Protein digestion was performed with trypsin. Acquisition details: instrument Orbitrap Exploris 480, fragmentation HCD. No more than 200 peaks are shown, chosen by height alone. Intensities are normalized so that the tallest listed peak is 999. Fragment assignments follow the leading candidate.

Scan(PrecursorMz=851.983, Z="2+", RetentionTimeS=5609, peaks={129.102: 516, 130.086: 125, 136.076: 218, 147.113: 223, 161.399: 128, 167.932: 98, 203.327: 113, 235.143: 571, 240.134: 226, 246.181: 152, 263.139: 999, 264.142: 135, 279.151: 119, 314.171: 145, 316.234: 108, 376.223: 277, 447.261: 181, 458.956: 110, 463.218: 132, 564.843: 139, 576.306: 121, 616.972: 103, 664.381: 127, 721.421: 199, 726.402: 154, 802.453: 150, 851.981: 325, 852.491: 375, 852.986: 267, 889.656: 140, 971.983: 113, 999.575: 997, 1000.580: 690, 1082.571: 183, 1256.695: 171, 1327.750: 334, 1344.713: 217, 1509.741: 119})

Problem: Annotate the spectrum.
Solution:
129.102 → y1-H2O
130.086 → y1-NH3
136.076 → Imm-Y
147.113 → y1
235.143 → a2
246.181 → y2
263.139 → b2
264.142 → b2 isotope
314.171 → internal-IAE
376.223 → b3
447.261 → b4
576.306 → b5
664.381 → y12 2+
802.453 → y14 2+
851.981 → precursor 2+
999.575 → y9
1000.580 → y9 isotope
1327.750 → y12
1344.713 → b12

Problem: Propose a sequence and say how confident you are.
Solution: VYIAEKPLSIDDIVK 0.99

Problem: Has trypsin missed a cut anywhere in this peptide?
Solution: Missed cleavages: none.